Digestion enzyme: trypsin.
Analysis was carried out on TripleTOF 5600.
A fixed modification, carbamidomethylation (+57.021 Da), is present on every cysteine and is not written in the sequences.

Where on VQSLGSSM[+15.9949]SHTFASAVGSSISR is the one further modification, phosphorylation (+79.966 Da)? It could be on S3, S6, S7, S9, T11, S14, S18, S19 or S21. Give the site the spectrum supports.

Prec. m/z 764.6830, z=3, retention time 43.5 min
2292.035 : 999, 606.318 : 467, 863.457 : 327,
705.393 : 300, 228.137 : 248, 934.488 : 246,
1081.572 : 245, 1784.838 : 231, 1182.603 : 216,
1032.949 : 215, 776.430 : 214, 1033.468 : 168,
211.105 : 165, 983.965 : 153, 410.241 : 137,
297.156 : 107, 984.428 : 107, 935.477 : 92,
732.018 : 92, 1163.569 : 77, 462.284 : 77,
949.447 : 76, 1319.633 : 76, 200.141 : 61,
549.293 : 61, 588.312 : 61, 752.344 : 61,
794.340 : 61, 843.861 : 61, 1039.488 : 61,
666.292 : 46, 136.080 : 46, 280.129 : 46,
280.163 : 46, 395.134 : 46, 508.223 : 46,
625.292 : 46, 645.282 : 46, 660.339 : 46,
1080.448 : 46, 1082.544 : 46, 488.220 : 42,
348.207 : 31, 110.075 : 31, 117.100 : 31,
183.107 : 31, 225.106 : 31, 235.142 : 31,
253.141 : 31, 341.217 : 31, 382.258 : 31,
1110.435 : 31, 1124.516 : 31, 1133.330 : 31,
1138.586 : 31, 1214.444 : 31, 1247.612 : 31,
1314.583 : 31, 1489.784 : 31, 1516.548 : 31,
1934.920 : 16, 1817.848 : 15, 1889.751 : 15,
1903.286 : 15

The peptide is VQS[+79.9663]LGSSM[+15.9949]SHTFASAVGSSISR, with the modification on S3. Ion evidence (b3 at 395.134, y19^2 at 949.447 and y18 at 1784.838) fits S3, not S6. Placement on S3 fits b3 at 395.134, y19^2 at 949.447 and y18 at 1784.838; placement on S7 does not. Judged by b3 at 395.134, y19^2 at 949.447 and y18 at 1784.838, the fit is to S3 and not to S9.

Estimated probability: 0.98
Ions assigned: 200.14 -> a2, 211.11 -> b2-NH3, 228.14 -> b2, 297.16 -> b3-H3PO4, 395.13 -> b3, 410.24 -> b4-H3PO4, 508.22 -> b4, 549.29 -> y5, 588.31 -> y6-H2O, 606.32 -> y6, 660.34 -> y13^2, 705.39 -> y7, 732.02 -> precursor-H3PO4^3, 776.43 -> y8, 794.34 -> b15^2, 843.86 -> b16^2, 863.46 -> y9, 934.49 -> y10, 949.45 -> y19^2, 983.97 -> y20-H3PO4^2, 1032.95 -> y20^2, 1081.57 -> y11, 1110.44 -> b10, 1182.60 -> y12, 1784.84 -> y18, 2292.04 -> precursor